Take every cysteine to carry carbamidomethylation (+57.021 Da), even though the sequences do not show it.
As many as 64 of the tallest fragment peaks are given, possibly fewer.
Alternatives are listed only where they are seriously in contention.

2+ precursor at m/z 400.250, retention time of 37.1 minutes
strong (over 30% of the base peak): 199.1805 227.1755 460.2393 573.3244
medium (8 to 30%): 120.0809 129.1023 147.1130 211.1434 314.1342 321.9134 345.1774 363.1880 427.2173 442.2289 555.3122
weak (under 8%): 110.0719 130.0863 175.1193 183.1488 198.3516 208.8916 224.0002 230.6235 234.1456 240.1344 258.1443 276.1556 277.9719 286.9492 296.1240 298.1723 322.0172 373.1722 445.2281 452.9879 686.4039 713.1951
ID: LILPSEK
ID confidence: low, 50%
Alternative assignments: ILLPSEK, low, 50%
These differ only by I and L, which have the same mass.
Measured neutral mass: 798.485 Da
Fragment annotation under the best match: 129.1023: y1-H2O, 130.0863: y1-NH3, 147.1130: y1, 183.1488: LP-CO internal, 199.1805: a2, 211.1434: LP internal, 227.1755: b2, 230.6235: y4++, 258.1443: y2-H2O, 276.1556: y2, 296.1240: PSE-H2O internal, 314.1342: PSE internal, 345.1774: y3-H2O, 363.1880: y3, 427.2173: LPSE internal, 442.2289: y4-H2O, 460.2393: y4, 555.3122: y5-H2O, 573.3244: y5, 686.4039: y6

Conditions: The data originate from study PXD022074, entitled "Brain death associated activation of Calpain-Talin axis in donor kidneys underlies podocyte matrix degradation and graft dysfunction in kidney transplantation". The material is from Homo sapiens. Conditions of this sample: run type: fraction series; material: kidney cortex biopsy, pooled; fraction: gel slice 05. Protease used: trypsin. Instrument | Q Exactive HF.